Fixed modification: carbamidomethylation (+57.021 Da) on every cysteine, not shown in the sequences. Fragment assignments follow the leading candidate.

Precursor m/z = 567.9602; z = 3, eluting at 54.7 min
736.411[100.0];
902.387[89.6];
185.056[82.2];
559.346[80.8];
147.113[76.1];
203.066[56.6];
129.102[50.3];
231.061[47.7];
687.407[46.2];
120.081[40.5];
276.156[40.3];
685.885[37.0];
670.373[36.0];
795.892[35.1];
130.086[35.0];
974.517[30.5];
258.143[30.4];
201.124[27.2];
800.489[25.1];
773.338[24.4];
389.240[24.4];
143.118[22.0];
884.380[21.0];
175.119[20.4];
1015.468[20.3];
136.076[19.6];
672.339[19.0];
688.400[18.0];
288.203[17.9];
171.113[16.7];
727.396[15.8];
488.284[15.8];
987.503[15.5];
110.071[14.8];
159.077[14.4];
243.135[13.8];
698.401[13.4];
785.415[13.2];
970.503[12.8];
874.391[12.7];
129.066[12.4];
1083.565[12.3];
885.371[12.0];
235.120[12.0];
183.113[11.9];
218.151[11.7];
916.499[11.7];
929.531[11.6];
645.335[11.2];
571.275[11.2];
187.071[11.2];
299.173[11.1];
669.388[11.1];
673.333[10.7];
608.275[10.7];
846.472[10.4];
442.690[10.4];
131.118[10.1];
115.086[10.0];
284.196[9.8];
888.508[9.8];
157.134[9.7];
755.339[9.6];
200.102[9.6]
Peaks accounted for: 147.113 (y1), 276.156 (y2), 389.240 (y3), 559.346 (y5), 687.407 (y6), 800.489 (y7), 929.531 (y8), 685.885 (y12^2), 736.411 (y13^2), 231.061 (b2), 773.338 (b7), 902.387 (b8), 1015.468 (b9), 129.102 (y1-H2O), 130.086 (y1-NH3), 258.143 (y2-H2O), 669.388 (y6-H2O), 670.373 (y6-NH3), 785.415 (y14-NH3^2), 755.339 (b7-H2O), 884.380 (b8-H2O), 442.690 (b8-H2O^2), 203.066 (a2), 874.391 (a8), 143.118 (int GL-CO), 159.077 (int TG), 171.113 (int GL), 243.135 (int EL), 284.196 (int GLL), 299.173 (int LQG)
Peptide: DDTGRVEELQGLLEK - 99%
Chemical formula: C71H120N20O28; Calculated mass: 1700.8581 Da; Explained intensity: 63%; Bond coverage: 9 of 14; Source protein: Liprin-alpha 4 (Ppfia4, B8QI36); Taxon: Mus musculus; Observed mass: 1700.859 Da; Stretches of unproven order: G4-E7, G11-L12

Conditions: Organisms in this study: Homo sapiens and Mus musculus. Conditions of this sample: strain: C57BL/6; material: cerebellum; genotype: wild type; extract: whole tissue lysate (8 M urea); method: Orbitrap Exploris 480. The enzyme used for digestion was trypsin. Note that fragmentation was by HCD.